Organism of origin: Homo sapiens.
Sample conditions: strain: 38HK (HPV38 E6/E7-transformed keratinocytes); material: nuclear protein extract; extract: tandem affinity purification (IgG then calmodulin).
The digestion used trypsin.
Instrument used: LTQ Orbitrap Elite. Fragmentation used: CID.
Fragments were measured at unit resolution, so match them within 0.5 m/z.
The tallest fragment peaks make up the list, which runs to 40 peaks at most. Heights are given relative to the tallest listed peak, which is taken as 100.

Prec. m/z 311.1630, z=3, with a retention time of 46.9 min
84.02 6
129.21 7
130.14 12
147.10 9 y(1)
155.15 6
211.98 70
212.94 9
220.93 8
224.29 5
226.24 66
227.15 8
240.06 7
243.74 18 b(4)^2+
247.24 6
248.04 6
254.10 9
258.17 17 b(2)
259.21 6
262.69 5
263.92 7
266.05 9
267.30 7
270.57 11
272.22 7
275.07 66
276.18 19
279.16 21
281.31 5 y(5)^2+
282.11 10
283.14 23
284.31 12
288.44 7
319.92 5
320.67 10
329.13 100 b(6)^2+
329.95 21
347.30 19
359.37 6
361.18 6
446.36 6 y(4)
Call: EQLDGLEK
Estimated probability: 0.75
Observed mass: 930.467 Da